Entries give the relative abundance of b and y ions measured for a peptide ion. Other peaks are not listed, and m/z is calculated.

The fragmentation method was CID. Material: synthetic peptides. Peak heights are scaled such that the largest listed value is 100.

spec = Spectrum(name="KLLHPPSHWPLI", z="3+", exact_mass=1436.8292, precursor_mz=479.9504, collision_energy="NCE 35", peaks=[(178.139, 1, "b3(2+)"), (242.186, 1, "b2"), (245.186, 5, "y2"), (246.668, 2, "b4(2+)"), (295.195, 2, "b5(2+)"), (333.192, 1, "y5(2+)"), (342.239, 24, "y3"), (355.270, 1, "b3"), (376.708, 1, "y6(2+)"), (387.237, 1, "b7(2+)"), (425.235, 2, "y7(2+)"), (455.767, 19, "b8(2+)"), (473.761, 3, "y8(2+)"), (492.329, 19, "b4"), (528.318, 12, "y4"), (542.290, 3, "y9(2+)"), (548.806, 61, "b9(2+)"), (589.382, 8, "b5"), (597.333, 20, "b10(2+)"), (598.832, 10, "y10(2+)"), (653.875, 100, "b11(2+)"), (655.374, 58, "y11(2+)"), (665.377, 1, "y5"), (686.435, 1, "b6"), (752.409, 1, "y6"), (773.467, 1, "b7"), (849.462, 2, "y7"), (910.526, 1, "b8"), (946.515, 3, "y8"), (1096.605, 1, "b9"), (1196.657, 1, "y10")])

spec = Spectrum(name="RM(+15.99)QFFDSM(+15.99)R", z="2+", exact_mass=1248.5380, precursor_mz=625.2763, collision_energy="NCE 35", peaks=[(175.119, 1, "y1"), (262.610, 1, "y4(2+)"), (304.144, 1, "b2"), (322.154, 1, "y2"), (336.145, 1, "y5(2+)"), (363.673, 1, "b5(2+)"), (409.186, 79, "y3"), (421.187, 1, "b6(2+)"), (432.202, 1, "b3"), (464.703, 1, "b7(2+)"), (524.213, 1, "y4"), (538.220, 1, "b8(2+)"), (547.226, 3, "y8(2+)"), (671.282, 1, "y5"), (726.339, 4, "b5"), (818.350, 1, "y6"), (841.366, 100, "b6"), (928.398, 3, "b7"), (946.409, 1, "y7"), (1075.434, 4, "b8"), (1093.444, 3, "y8")])

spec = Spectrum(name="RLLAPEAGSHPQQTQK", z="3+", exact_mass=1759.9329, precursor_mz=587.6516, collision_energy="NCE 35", peaks=[(192.142, 1, "b3(2+)"), (270.192, 1, "b2"), (275.171, 1, "y2"), (276.187, 1, "b5(2+)"), (340.708, 1, "b6(2+)"), (365.198, 8, "y6(2+)"), (376.219, 8, "y3"), (376.227, 8, "b7(2+)"), (383.277, 3, "b3"), (404.737, 3, "b8(2+)"), (433.728, 12, "y7(2+)"), (448.253, 2, "b9(2+)"), (454.314, 14, "b4"), (477.244, 3, "y8(2+)"), (504.278, 4, "y4"), (505.754, 7, "y9(2+)"), (516.783, 20, "b10(2+)"), (541.273, 39, "y10(2+)"), (551.366, 2, "b5"), (565.309, 3, "b11(2+)"), (605.794, 1, "y11(2+)"), (629.339, 15, "b12(2+)"), (632.336, 3, "y5"), (654.321, 6, "y12(2+)"), (680.409, 42, "b6"), (689.839, 2, "y13(2+)"), (693.368, 31, "b13(2+)"), (729.389, 100, "y6"), (743.892, 11, "b14(2+)"), (746.381, 2, "y14(2+)"), (751.446, 8, "b7"), (802.923, 7, "y15(2+)"), (807.921, 58, "b15(2+)"), (808.468, 58, "b8"), (866.448, 4, "y7"), (895.500, 34, "b9"), (953.480, 1, "y8"), (1010.501, 2, "y9"), (1032.558, 17, "b10"), (1081.538, 1, "y10"), (1129.611, 1, "b11"), (1210.581, 1, "y11"), (1257.670, 1, "b12"), (1307.634, 1, "y12"), (1378.671, 1, "y13"), (1385.728, 1, "b13")])

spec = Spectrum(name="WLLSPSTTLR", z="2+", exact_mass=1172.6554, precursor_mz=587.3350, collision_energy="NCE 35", peaks=[(175.119, 1, "y1"), (288.203, 1, "y2"), (289.169, 1, "y5(2+)"), (300.171, 48, "b2"), (337.695, 2, "y6(2+)"), (381.211, 1, "y7(2+)"), (389.251, 2, "y3"), (413.255, 19, "b3"), (437.753, 1, "y8(2+)"), (490.298, 1, "y4"), (494.295, 1, "y9(2+)"), (500.287, 19, "b4"), (577.330, 2, "y5"), (597.340, 1, "b5"), (674.383, 63, "y6"), (684.372, 1, "b6"), (761.415, 63, "y7"), (785.419, 1, "b7"), (874.499, 100, "y8"), (886.467, 1, "b8"), (987.583, 3, "y9"), (999.551, 1, "b9")])

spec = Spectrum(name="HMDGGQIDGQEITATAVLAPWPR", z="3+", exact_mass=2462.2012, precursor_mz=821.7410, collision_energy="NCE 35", peaks=[(269.107, 1, "b2"), (272.172, 8, "y2"), (278.156, 1, "y4(2+)"), (370.163, 1, "b7(2+)"), (370.216, 1, "y6(2+)"), (384.134, 1, "b3"), (427.677, 1, "b8(2+)"), (441.155, 1, "b4"), (455.269, 1, "y8(2+)"), (456.187, 2, "b9(2+)"), (458.251, 2, "y3"), (498.177, 6, "b5"), (520.217, 2, "b10(2+)"), (541.311, 1, "y10(2+)"), (555.304, 70, "y4"), (584.738, 3, "b11(2+)"), (626.235, 71, "b6"), (626.341, 71, "y5"), (641.280, 5, "b12(2+)"), (648.377, 2, "y12(2+)"), (691.804, 6, "b13(2+)"), (712.898, 4, "y13(2+)"), (727.322, 6, "b14(2+)"), (739.319, 19, "b7"), (739.425, 19, "y6"), (776.928, 9, "y14(2+)"), (777.846, 16, "b15(2+)"), (805.438, 13, "y15(2+)"), (813.365, 30, "b16(2+)"), (838.493, 19, "y7"), (854.346, 11, "b8"), (862.899, 47, "b17(2+)"), (862.952, 47, "y16(2+)"), (909.531, 6, "y8"), (911.368, 10, "b9"), (919.494, 90, "y17(2+)"), (954.960, 100, "b19(2+)"), (983.523, 1, "y18(2+)"), (1003.486, 5, "b20(2+)"), (1010.578, 5, "y9"), (1040.545, 2, "y20(2+)"), (1081.615, 7, "y10"), (1145.052, 1, "b22(2+)"), (1163.578, 1, "y22(2+)"), (1168.469, 2, "b11"), (1182.663, 3, "y11"), (1281.553, 1, "b12"), (1295.747, 1, "y12"), (1382.600, 1, "b13"), (1424.790, 1, "y13"), (1453.638, 1, "b14"), (1625.722, 1, "b16"), (1908.912, 1, "b19")])

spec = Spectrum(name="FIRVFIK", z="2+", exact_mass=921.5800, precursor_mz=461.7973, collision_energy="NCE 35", peaks=[(147.113, 13, "y1"), (253.670, 1, "y4(2+)"), (258.668, 1, "b4(2+)"), (260.197, 6, "y2"), (261.160, 3, "b2"), (331.721, 1, "y5(2+)"), (332.202, 3, "b5(2+)"), (388.263, 4, "y6(2+)"), (388.745, 4, "b6(2+)"), (407.265, 3, "y3"), (417.261, 5, "b3"), (506.334, 4, "y4"), (516.329, 5, "b4"), (662.435, 11, "y5"), (663.398, 36, "b5"), (775.519, 1, "y6"), (776.482, 100, "b6")])

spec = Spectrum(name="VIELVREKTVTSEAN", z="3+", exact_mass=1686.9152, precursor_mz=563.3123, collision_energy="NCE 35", peaks=[(204.098, 1, "y2"), (213.160, 6, "b2"), (333.140, 1, "y3"), (342.202, 2, "b3"), (355.732, 1, "b6(2+)"), (420.173, 1, "y4"), (420.253, 1, "b7(2+)"), (455.286, 2, "b4"), (484.300, 2, "b8(2+)"), (489.741, 3, "y9(2+)"), (521.220, 3, "y5"), (534.824, 2, "b9(2+)"), (554.355, 6, "b5"), (567.791, 1, "y10(2+)"), (584.358, 10, "b10(2+)"), (617.325, 1, "y11(2+)"), (620.289, 1, "y6"), (634.882, 10, "b11(2+)"), (673.867, 2, "y12(2+)"), (678.398, 4, "b12(2+)"), (710.456, 2, "b6"), (721.336, 2, "y7"), (738.389, 21, "y13(2+)"), (742.920, 50, "b13(2+)"), (778.438, 100, "b14(2+)"), (794.931, 1, "y14(2+)"), (839.499, 1, "b7"), (849.431, 1, "y8"), (967.594, 1, "b8"), (978.474, 1, "y9")])

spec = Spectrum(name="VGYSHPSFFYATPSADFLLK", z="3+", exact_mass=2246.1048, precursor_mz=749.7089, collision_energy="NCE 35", peaks=[(260.197, 1, "y2"), (318.192, 1, "y5(2+)"), (320.160, 1, "b3"), (321.156, 1, "b6(2+)"), (373.281, 1, "y3"), (407.193, 1, "b4"), (438.206, 1, "b8(2+)"), (445.753, 49, "y8(2+)"), (496.277, 13, "y9(2+)"), (511.740, 2, "b9(2+)"), (520.349, 5, "y4"), (531.795, 1, "y10(2+)"), (544.251, 9, "b5"), (593.272, 5, "b10(2+)"), (613.327, 3, "y11(2+)"), (628.790, 32, "b11(2+)"), (635.376, 4, "y5"), (641.304, 1, "b6"), (679.314, 79, "b12(2+)"), (706.413, 6, "y6"), (727.841, 1, "b13(2+)"), (728.336, 2, "b7"), (760.395, 1, "y13(2+)"), (793.445, 12, "y7"), (803.911, 1, "y14(2+)"), (806.875, 1, "b15(2+)"), (864.389, 1, "b16(2+)"), (875.405, 2, "b8"), (890.498, 100, "y8"), (964.483, 1, "y17(2+)"), (991.546, 15, "y9"), (1022.473, 10, "b9"), (1046.015, 6, "y18(2+)"), (1062.583, 6, "y10"), (1185.536, 9, "b10"), (1225.646, 1, "y11"), (1256.573, 5, "b11"), (1357.621, 10, "b12"), (1372.715, 1, "y12")])

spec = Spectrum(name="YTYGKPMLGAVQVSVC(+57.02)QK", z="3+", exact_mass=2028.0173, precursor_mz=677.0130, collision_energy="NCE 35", peaks=[(218.105, 1, "y3(2+)"), (265.118, 7, "b2"), (275.171, 3, "y2"), (307.153, 1, "b5(2+)"), (421.199, 1, "b7(2+)"), (424.718, 14, "y7(2+)"), (428.182, 2, "b3"), (435.202, 41, "y3"), (474.253, 10, "y8(2+)"), (485.203, 1, "b4"), (506.252, 1, "b9(2+)"), (509.771, 3, "y9(2+)"), (534.270, 32, "y4"), (538.282, 2, "y10(2+)"), (541.771, 16, "b10(2+)"), (591.305, 32, "b11(2+)"), (594.824, 4, "y11(2+)"), (613.298, 40, "b5"), (621.302, 100, "y5"), (655.334, 80, "b12(2+)"), (660.344, 8, "y12(2+)"), (704.868, 45, "b13(2+)"), (710.351, 2, "b6"), (720.371, 52, "y6"), (748.384, 31, "b14(2+)"), (797.919, 16, "b15(2+)"), (801.429, 7, "y15(2+)"), (841.391, 7, "b7"), (848.429, 46, "y7"), (877.934, 11, "b16(2+)"), (882.960, 37, "y16(2+)"), (933.484, 5, "y17(2+)"), (941.963, 21, "b17(2+)"), (947.498, 5, "y8"), (954.475, 8, "b8"), (1011.497, 4, "b9"), (1018.535, 1, "y9"), (1075.556, 2, "y10"), (1082.534, 17, "b10"), (1181.602, 10, "b11"), (1188.641, 1, "y11"), (1309.661, 2, "b12"), (1544.829, 1, "y14")])

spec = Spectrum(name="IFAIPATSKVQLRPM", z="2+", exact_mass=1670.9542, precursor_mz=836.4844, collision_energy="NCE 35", peaks=[(247.111, 1, "y2"), (261.160, 10, "b2"), (332.197, 24, "b3"), (403.212, 3, "y3"), (436.263, 1, "y7(2+)"), (445.281, 5, "b4"), (465.276, 1, "b9(2+)"), (516.296, 3, "y4"), (530.303, 3, "y9(2+)"), (542.334, 1, "b5"), (613.371, 1, "b6"), (614.348, 63, "y11(2+)"), (635.382, 1, "b12(2+)"), (644.355, 6, "y5"), (670.890, 12, "y12(2+)"), (706.408, 12, "y13(2+)"), (713.432, 16, "b13(2+)"), (714.419, 5, "b7"), (743.423, 10, "y6"), (779.942, 6, "y14(2+)"), (801.451, 4, "b8"), (871.518, 4, "y7"), (929.545, 1, "b9"), (958.550, 5, "y8"), (1028.614, 3, "b10"), (1059.598, 4, "y9"), (1130.635, 4, "y10"), (1156.672, 2, "b11"), (1227.688, 100, "y11"), (1269.757, 3, "b12"), (1340.772, 1, "y12"), (1411.809, 2, "y13"), (1425.858, 1, "b13"), (1558.877, 1, "y14")])

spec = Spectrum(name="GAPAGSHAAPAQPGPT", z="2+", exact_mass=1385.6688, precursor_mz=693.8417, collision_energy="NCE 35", peaks=[(217.118, 6, "y2"), (226.119, 1, "b3"), (274.140, 2, "y3"), (297.156, 1, "b4"), (325.156, 1, "b8(2+)"), (354.177, 1, "b5"), (360.675, 1, "b9(2+)"), (371.193, 56, "y4"), (441.209, 1, "b6"), (444.720, 1, "b11(2+)"), (499.251, 4, "y5"), (508.749, 1, "b12(2+)"), (545.767, 1, "y12(2+)"), (557.275, 2, "b13(2+)"), (570.288, 1, "y6"), (578.268, 1, "b7"), (581.286, 1, "y13(2+)"), (585.786, 2, "b14(2+)"), (629.812, 10, "y14(2+)"), (634.313, 3, "b15(2+)"), (649.305, 3, "b8"), (665.331, 1, "y15(2+)"), (667.341, 46, "y7"), (720.342, 52, "b9"), (738.378, 2, "y8"), (809.415, 1, "y9"), (817.395, 1, "b10"), (888.432, 7, "b11"), (946.474, 1, "y10"), (1016.491, 100, "b12"), (1033.506, 1, "y11"), (1090.528, 1, "y12"), (1113.544, 1, "b13"), (1161.565, 1, "y13"), (1170.565, 5, "b14"), (1258.617, 1, "y14")])

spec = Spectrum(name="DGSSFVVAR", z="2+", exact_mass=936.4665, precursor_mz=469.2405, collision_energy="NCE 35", peaks=[(173.056, 8, "b2"), (175.119, 13, "y1"), (246.156, 43, "y2"), (260.088, 14, "b3"), (296.184, 3, "y5(2+)"), (339.700, 2, "y6(2+)"), (345.224, 77, "y3"), (347.120, 14, "b4"), (383.216, 11, "y7(2+)"), (444.293, 100, "y4"), (494.188, 21, "b5"), (591.361, 65, "y5"), (593.257, 27, "b6"), (678.393, 38, "y6"), (692.325, 22, "b7"), (763.362, 9, "b8"), (765.425, 14, "y7"), (822.447, 1, "y8")])

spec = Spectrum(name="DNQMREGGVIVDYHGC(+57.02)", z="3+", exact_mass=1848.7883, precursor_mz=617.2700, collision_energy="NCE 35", peaks=[(179.048, 4, "y1"), (187.068, 1, "y3(2+)"), (230.077, 2, "b2"), (236.070, 3, "y2"), (323.142, 1, "b5(2+)"), (326.113, 2, "y5(2+)"), (358.136, 2, "b3"), (373.129, 4, "y3"), (375.647, 13, "y6(2+)"), (387.664, 1, "b6(2+)"), (416.174, 2, "b7(2+)"), (432.189, 29, "y7(2+)"), (444.685, 3, "b8(2+)"), (481.724, 6, "y8(2+)"), (489.176, 4, "b4"), (494.219, 47, "b9(2+)"), (510.234, 4, "y9(2+)"), (536.192, 18, "y4"), (550.761, 73, "b10(2+)"), (600.296, 40, "b11(2+)"), (603.266, 25, "y11(2+)"), (645.277, 7, "b5"), (651.219, 52, "y5"), (657.809, 20, "b12(2+)"), (681.317, 8, "y12(2+)"), (739.341, 5, "b13(2+)"), (746.837, 13, "y13(2+)"), (750.288, 100, "y6"), (774.320, 3, "b6"), (807.870, 10, "b14(2+)"), (810.867, 12, "y14(2+)"), (831.341, 3, "b7"), (863.372, 44, "y7"), (888.363, 7, "b8"), (962.440, 2, "y8"), (987.431, 42, "b9"), (1019.461, 1, "y9"), (1076.483, 1, "y10"), (1100.515, 6, "b10"), (1199.584, 1, "b11"), (1314.611, 1, "b12"), (1477.674, 1, "b13")])

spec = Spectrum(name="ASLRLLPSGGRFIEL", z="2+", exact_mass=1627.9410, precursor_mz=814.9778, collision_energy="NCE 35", peaks=[(261.145, 1, "y2"), (272.160, 1, "b3"), (374.229, 1, "y3"), (376.245, 1, "b7(2+)"), (396.224, 1, "y7(2+)"), (428.262, 11, "b4"), (448.272, 1, "b9(2+)"), (488.267, 1, "y9(2+)"), (521.297, 1, "y4"), (541.346, 10, "b5"), (554.833, 16, "b11(2+)"), (601.351, 1, "y11(2+)"), (628.367, 10, "b12(2+)"), (654.430, 35, "b6"), (677.398, 3, "y5"), (679.401, 6, "y12(2+)"), (734.420, 6, "y6"), (735.943, 23, "y13(2+)"), (749.430, 100, "b14(2+)"), (751.482, 4, "b7"), (779.459, 6, "y14(2+)"), (791.441, 9, "y7"), (838.515, 9, "b8"), (878.473, 3, "y8"), (895.536, 3, "b9"), (952.557, 4, "b10"), (975.526, 70, "y9"), (1088.610, 19, "y10"), (1108.659, 2, "b11"), (1201.694, 18, "y11"), (1255.727, 1, "b12"), (1357.795, 1, "y12"), (1368.811, 1, "b13"), (1497.854, 1, "b14")])